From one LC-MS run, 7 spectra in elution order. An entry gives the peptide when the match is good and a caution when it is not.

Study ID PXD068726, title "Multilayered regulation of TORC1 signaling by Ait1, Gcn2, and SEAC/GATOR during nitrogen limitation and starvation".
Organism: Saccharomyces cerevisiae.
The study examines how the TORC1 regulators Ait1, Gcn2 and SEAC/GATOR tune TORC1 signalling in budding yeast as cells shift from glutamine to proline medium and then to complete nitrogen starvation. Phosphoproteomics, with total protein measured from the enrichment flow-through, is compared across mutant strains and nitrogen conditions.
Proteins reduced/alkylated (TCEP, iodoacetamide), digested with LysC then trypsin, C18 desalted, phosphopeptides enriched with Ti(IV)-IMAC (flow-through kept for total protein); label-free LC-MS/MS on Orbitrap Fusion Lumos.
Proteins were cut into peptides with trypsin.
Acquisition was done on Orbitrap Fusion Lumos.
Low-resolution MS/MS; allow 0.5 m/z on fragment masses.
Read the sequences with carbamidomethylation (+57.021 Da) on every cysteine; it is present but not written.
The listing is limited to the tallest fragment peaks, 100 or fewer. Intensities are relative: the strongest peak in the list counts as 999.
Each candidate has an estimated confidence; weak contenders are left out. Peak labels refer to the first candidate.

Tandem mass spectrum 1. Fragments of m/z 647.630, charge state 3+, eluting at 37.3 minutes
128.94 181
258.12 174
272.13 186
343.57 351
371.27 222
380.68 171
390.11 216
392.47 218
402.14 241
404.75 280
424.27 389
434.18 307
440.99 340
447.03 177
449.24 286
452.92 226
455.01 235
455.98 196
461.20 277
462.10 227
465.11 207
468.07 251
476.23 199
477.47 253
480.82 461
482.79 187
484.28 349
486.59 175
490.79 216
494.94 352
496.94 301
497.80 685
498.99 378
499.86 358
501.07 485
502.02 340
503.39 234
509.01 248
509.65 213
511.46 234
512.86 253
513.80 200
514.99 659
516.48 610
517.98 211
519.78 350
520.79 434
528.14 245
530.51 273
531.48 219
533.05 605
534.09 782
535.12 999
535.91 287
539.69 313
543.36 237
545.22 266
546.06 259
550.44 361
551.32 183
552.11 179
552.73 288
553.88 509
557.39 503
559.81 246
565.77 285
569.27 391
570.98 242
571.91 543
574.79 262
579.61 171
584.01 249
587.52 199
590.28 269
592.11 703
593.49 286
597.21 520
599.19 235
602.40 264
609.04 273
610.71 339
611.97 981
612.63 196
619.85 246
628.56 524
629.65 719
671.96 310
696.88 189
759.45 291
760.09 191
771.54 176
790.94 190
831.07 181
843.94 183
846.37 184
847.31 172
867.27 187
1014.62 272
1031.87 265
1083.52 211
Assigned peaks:
m/z 759.45: y7
m/z 846.37: y8 +S
m/z 516.48: y10++ +GQ
m/z 468.07: b4
m/z 592.11: b11++
m/z 597.21: b6-H3PO4
m/z 258.12: y2-H2O or y4++
m/z 484.28: b9++ or b5-H3PO4
Proposed sequence: RSGS[Phospho]NISQGQSSTGHTTR 0.35 or RSGSNIS[Phospho]QGQSSTGHTTR 0.35 or RS[Phospho]GSNISQGQSSTGHTTR 0.25

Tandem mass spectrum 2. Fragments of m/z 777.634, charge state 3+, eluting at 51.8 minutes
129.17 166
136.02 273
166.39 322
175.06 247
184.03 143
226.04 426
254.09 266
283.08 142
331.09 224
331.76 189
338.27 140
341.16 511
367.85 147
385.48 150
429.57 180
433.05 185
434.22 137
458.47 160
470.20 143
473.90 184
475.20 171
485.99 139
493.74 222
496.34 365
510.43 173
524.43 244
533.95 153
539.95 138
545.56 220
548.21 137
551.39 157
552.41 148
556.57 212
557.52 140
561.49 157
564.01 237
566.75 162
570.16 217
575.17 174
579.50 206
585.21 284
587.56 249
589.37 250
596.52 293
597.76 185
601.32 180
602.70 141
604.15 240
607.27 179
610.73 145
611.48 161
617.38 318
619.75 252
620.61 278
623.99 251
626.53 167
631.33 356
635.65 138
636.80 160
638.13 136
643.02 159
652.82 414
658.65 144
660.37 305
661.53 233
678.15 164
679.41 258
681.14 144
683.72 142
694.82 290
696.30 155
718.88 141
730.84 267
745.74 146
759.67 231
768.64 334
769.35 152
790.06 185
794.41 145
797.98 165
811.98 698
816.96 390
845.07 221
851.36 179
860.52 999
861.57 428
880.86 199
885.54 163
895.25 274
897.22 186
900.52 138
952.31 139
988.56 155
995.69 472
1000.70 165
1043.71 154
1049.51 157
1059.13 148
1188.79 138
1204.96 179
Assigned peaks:
m/z 175.06: y1 +R
m/z 575.17: y4 +EDR
m/z 660.37: y11++
m/z 768.64: y13++ +SE
m/z 811.98: y14++ +S
m/z 860.52: y15++ +P
m/z 995.69: y18-H3PO4++
m/z 226.04: b2-H2O
m/z 794.41: b15-H3PO4++
m/z 166.39: y2++ or b3++
m/z 331.09: b3 or y2
Proposed sequence: ENSNS[Phospho]PSSEGNEEDEAEDRR 0.90 or ENS[Phospho]NSPSSEGNEEDEAEDRR 0.10

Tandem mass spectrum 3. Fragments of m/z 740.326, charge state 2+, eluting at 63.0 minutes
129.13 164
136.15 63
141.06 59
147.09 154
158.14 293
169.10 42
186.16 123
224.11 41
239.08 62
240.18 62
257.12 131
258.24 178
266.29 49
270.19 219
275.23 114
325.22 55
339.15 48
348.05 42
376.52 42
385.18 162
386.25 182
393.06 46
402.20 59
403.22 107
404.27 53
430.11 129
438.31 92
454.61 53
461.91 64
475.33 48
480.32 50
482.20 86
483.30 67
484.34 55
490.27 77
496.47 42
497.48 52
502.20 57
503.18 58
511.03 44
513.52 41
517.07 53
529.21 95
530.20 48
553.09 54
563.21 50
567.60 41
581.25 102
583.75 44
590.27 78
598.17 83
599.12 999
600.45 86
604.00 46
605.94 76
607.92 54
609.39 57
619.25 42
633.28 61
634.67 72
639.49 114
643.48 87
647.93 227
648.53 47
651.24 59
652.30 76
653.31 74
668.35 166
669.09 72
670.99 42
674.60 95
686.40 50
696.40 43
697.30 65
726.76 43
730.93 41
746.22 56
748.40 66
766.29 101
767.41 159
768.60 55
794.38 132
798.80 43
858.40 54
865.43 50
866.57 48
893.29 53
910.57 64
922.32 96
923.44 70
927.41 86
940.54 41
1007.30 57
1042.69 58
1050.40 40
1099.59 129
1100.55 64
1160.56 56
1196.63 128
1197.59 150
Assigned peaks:
m/z 147.09: y1 +K
m/z 275.23: y2 +Q
m/z 403.22: y3 +Q
m/z 502.20: y4 +V
m/z 766.29: y6 +S[Phospho]P
m/z 865.43: y7 +V
m/z 1197.59: y10 +GDC
m/z 647.93: y11++ +P
m/z 186.16: b2 +NA
m/z 129.13: y1-H2O
m/z 257.12: y2-H2O
m/z 258.24: y2-NH3
m/z 385.18: y3-H2O
m/z 386.25: y3-NH3
m/z 581.25: y5-H2O
m/z 668.35: y6-H3PO4
m/z 748.40: y6-H2O
m/z 767.41: y7-H3PO4
m/z 927.41: y8-H3PO4
m/z 1099.59: y10-H3PO4
m/z 1196.63: y11-H3PO4
m/z 169.10: b2-NH3
m/z 438.31: b5-NH3
m/z 598.17: b6-NH3
m/z 696.40: b7-H2O
m/z 697.30: b7-NH3
m/z 158.14: a2
m/z 768.60: y7-H3PO4 isotope
m/z 1100.55: y10-H3PO4 isotope
Proposed sequence: NAPGDCVS[Phospho]PVQQK 0.99

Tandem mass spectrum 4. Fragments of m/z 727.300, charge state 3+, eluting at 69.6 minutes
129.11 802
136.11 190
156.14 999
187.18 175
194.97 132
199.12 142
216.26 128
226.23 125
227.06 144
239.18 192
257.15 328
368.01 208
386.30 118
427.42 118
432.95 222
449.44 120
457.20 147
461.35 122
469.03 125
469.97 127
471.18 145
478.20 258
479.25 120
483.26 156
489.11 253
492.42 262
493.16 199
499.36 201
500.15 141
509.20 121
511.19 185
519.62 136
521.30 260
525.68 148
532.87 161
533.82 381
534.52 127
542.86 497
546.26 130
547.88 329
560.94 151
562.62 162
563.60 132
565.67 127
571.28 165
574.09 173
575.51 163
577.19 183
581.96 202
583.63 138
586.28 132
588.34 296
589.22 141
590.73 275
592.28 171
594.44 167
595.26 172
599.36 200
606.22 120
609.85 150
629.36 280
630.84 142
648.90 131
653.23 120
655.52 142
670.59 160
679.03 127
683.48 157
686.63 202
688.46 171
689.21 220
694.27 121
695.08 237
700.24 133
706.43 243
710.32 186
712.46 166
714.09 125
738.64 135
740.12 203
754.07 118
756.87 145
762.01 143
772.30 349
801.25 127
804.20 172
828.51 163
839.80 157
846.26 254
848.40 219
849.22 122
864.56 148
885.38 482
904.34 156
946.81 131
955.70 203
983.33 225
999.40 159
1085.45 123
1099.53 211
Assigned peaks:
m/z 156.14: y1 +H
m/z 257.15: y2 +T
m/z 129.11: y2++
m/z 386.30: y3 +E
m/z 216.26: b2 +KS
m/z 588.34: b5 +QED
m/z 846.26: b7 +EE
m/z 542.86: b9++ +HT
m/z 756.87: b13++
m/z 772.30: y7-H3PO4
m/z 885.38: y8-H3PO4
m/z 533.82: b9-H2O++
m/z 492.42: b8++ or y8++
m/z 599.36: y10++ or b10++
m/z 983.33: y8 or b8
m/z 589.22: b5 isotope
Proposed sequence: KSQEDEEHTILSDS[Phospho]DETH 0.80 or KSQEDEEHTILS[Phospho]DSDETH 0.10

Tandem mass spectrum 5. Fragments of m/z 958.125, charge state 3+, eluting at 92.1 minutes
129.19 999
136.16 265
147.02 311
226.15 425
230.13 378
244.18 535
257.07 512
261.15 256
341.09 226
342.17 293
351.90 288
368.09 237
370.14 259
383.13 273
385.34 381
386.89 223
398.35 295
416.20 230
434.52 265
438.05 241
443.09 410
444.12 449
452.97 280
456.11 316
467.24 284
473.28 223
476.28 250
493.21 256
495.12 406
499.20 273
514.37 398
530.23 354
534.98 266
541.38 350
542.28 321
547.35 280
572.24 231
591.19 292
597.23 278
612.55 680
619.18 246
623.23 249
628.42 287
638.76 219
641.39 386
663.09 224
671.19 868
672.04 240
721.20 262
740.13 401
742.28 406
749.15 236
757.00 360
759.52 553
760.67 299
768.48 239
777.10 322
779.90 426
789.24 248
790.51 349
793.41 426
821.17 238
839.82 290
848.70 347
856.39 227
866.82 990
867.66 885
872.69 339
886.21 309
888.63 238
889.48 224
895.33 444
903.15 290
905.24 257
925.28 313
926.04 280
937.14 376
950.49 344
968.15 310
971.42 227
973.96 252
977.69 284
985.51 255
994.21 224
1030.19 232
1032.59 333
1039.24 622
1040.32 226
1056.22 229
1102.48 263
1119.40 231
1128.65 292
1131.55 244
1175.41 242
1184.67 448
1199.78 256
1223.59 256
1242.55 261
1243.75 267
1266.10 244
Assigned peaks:
m/z 147.02: y1 +K
m/z 261.15: y2 +N
m/z 591.19: y5 +SDQ
m/z 1223.59: y10
m/z 663.09: y11++ +T
m/z 257.07: b2 +QQ
m/z 385.34: b3 +Q
m/z 641.39: b5 +QQ
m/z 856.39: b8 +GTG
m/z 985.51: b9 +E
m/z 1242.55: b23++
m/z 129.19: y1-H2O or b2++
Proposed sequence: QQQQQGTGEGQALPPTFVEEQSDQNK 0.98

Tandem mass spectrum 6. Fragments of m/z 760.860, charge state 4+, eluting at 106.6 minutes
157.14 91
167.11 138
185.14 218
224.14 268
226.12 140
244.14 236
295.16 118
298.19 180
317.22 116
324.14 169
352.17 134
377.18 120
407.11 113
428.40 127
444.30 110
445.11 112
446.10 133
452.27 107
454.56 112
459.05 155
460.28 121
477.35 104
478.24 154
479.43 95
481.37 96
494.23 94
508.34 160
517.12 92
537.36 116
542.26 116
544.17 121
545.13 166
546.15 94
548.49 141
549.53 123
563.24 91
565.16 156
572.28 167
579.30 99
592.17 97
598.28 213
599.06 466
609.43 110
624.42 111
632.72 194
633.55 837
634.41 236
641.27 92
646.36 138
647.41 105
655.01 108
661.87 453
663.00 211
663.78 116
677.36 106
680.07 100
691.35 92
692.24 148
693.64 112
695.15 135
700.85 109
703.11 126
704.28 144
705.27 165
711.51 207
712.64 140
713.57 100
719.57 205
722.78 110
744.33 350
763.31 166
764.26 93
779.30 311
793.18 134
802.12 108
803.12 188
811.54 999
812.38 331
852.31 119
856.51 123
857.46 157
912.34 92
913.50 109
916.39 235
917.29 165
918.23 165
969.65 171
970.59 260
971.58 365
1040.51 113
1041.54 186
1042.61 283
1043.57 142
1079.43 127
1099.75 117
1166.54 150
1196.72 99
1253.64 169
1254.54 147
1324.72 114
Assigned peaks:
m/z 477.35: y4
m/z 779.30: y7 +SNT
m/z 916.39: y8 +H
m/z 1079.43: y9 +Y
m/z 1166.54: y10 +S
m/z 1253.64: y11 +S
m/z 1324.72: y12 +A
m/z 811.54: y15++ +PSL
m/z 744.33: y21+++
m/z 157.14: y1-H2O or b2-H3PO4
m/z 244.14: b3-H3PO4 or y2-H2O
m/z 692.24: y6 or b7-H2O
m/z 917.29: y8 isotope
m/z 1254.54: y11 isotope
Proposed sequence: S[Phospho]SSPSPSTPPVTTLPSLASSYHSNTQSSR 0.30 or SSS[Phospho]PSPSTPPVTTLPSLASSYHSNTQSSR 0.25 or SS[Phospho]SPSPSTPPVTTLPSLASSYHSNTQSSR 0.25 or SSSPSPSTPPVT[Phospho]TLPSLASSYHSNTQSSR 0.05

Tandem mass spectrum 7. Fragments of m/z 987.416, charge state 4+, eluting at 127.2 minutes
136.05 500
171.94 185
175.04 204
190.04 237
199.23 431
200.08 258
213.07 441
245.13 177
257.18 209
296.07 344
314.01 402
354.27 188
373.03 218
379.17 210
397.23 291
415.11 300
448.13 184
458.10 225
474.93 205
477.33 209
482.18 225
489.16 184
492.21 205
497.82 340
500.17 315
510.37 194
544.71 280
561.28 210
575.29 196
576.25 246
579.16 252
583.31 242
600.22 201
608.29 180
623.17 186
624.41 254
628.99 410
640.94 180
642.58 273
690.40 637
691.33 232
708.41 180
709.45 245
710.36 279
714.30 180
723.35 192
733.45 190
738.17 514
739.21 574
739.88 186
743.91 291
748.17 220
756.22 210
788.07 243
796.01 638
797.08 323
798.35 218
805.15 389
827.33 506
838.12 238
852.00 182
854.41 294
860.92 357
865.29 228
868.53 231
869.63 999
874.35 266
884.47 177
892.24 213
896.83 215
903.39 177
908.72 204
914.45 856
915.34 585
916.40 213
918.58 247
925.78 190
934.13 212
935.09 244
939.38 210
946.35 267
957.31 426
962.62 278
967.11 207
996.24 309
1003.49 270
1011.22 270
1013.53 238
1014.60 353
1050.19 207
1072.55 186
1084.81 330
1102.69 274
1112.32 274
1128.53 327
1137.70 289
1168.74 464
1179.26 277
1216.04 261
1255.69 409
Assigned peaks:
m/z 175.04: y1 +R
m/z 477.33: y4 +NTS
m/z 576.25: y5 +V
m/z 690.40: y6 +N
m/z 827.33: y7 +H
m/z 914.45: y8 +S
m/z 1013.53: y9 +V
m/z 1084.81: y10 +A
m/z 868.53: b8
m/z 245.13: y2-NH3
m/z 199.23: a2
m/z 1255.69: y12 or b11
m/z 136.05: imm(Y)
m/z 691.33: y6 isotope
m/z 915.34: y8 isotope
Proposed sequence: LLPDTTLNYGS[Phospho]DEES[Phospho]DNGEFNGYGNAVSHNVNTSR 0.40 or LLPDTTLNYGSDEES[Phospho]DNGEFNGY[Phospho]GNAVSHNVNTSR 0.10 or LLPDTTLNY[Phospho]GSDEES[Phospho]DNGEFNGYGNAVSHNVNTSR 0.10 or LLPDTTLNYGS[Phospho]DEESDNGEFNGY[Phospho]GNAVSHNVNTSR 0.05 or something else 0.35